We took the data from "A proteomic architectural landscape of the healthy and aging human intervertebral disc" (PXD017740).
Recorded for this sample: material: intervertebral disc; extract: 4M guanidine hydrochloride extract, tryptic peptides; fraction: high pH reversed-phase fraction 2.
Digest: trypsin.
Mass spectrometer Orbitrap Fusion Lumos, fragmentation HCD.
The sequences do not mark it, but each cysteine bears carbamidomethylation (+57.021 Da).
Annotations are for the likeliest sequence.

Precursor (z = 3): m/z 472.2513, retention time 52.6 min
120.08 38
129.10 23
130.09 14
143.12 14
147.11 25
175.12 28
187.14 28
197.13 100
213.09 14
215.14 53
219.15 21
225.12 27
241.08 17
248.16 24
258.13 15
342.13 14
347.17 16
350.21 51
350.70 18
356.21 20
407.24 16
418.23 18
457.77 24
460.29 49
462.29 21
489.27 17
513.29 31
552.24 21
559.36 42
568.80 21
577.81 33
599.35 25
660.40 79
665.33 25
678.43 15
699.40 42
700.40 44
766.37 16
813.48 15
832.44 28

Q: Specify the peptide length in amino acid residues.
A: Length: 12 residues.

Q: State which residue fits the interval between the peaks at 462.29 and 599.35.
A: The residue mass of histidine (H) is 137.06, which matches the gap of 137.06.

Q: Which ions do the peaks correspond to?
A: 147.11 -> y1, 248.16 -> y2, 462.29 -> y4, 599.35 -> y5, 700.40 -> y6, 350.70 -> y6(2+), 813.48 -> y7, 407.24 -> y7(2+), 457.77 -> y8(2+), 129.10 -> y1-H2O, 130.09 -> y1-NH3, 513.29 -> y9-H2O(2+), 577.81 -> y10-H2O(2+), 225.12 -> b2-H2O, 215.14 -> a2

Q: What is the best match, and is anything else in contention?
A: ELEETLTHTITK 0.99

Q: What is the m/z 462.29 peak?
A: m/z 462.29 is due to y4, that is, the last 4 residues (TITK), charge 1+.

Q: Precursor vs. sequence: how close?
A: Calculated m/z 472.2523 implies an error of -2.2 ppm.

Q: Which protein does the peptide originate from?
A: Kininogen-1 (KNG1, P01042), residues 277 to 288.